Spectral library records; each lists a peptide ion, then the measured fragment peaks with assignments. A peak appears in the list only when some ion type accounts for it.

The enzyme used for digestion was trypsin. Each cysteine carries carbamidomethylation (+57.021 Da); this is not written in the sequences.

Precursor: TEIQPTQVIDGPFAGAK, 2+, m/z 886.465
129.102	6	y1-18
147.113	9	y1
200.139	8	y2-18
203.103	29	a2
228.136	6	internal QV
231.098	100	b2
242.150	33	internal IQ
275.172	7	y3
327.167	11	internal QPT
344.182	37	b3
647.348	58	y7
762.383	32	y8
875.459	35	y9
974.519	12	y10
1300.700	71	y13
Reliability: 99%